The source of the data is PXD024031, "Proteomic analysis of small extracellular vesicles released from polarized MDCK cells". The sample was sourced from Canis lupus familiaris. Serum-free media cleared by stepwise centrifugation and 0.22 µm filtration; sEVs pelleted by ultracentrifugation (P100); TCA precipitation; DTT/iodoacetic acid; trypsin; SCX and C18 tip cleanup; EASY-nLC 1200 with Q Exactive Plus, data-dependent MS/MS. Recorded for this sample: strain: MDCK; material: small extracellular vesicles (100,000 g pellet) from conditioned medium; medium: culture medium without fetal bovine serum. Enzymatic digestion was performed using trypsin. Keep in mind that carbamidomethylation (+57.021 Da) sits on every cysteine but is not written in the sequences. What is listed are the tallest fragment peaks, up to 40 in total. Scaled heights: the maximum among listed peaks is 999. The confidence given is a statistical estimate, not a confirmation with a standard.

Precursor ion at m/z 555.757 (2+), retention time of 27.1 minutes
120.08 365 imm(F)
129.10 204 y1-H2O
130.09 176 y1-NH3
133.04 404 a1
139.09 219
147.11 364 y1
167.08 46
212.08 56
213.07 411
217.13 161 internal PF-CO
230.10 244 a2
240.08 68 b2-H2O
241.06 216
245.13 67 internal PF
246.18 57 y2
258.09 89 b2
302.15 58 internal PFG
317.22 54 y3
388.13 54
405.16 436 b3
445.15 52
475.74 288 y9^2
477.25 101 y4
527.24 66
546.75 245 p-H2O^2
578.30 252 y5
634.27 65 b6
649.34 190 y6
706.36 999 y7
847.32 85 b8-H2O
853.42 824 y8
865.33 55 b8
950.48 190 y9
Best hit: CPFGATCAVK
How sure: 99%
Modifications: only the fixed ones
Elemental formula: C47H75N13O14S2
Monoisotopic mass: 1109.4998 Da
Intensity explained: 84%
Measured neutral mass: 1109.499 Da